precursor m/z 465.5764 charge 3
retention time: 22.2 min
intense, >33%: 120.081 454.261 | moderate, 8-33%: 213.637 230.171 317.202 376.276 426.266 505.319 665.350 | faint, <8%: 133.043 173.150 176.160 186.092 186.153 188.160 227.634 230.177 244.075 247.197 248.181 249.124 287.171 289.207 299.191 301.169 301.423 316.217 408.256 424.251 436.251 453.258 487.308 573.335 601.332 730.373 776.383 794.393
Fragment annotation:
- Imm-F, 120.08
- Imm-C(cam), 133.04
- b2 2+, 227.63
- cleaved tag, 230.17
- a1, 289.21
- b3 2+, 301.17
- b1, 317.20
- y1, 376.28
- a2, 426.27
- b2-H2O, 436.25
- b2, 454.26
- y2-H2O, 487.31
- y2, 505.32
- a3, 573.34
- b3, 601.33
- y3, 665.35
- b4, 730.37
- y4-H2O, 776.38
- y4, 794.39
Possible peptides:
1) (tmt)-SHFEC(cam)EK(tmt) | 99%
Mods: a TMT 6/10/11-plex tag on the N-terminus, carbamidomethylation on C5 and a TMT 6/10/11-plex tag on K7; Chemical formula: C55[13C]8H97N13[15N]2O18S; Matched intensity: 86%; Bonds covered: 6 of 6; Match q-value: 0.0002; Source protein: Tight junction protein 2 (Tjp2, Q9Z0U1); Residues: 591-597; Protein's organism: Mus musculus; Observed mass: 1393.707 Da; Residues whose order the peaks leave open: none

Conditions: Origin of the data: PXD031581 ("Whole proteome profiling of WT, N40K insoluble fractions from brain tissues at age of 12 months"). The sample comes from Mus musculus. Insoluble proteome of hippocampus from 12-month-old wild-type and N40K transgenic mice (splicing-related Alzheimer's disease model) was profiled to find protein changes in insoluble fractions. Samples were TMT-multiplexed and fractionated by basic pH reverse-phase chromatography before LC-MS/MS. Experimental condition: run type: fraction series; material: hippocampus; time: 12 months of age; extract: RIPA-insoluble fraction (8 M urea, 2% SDS); tmt mix: wild type and N40K transgenic; fraction: 35. The enzyme used for digestion was trypsin. Measured on Q Exactive HF (HCD).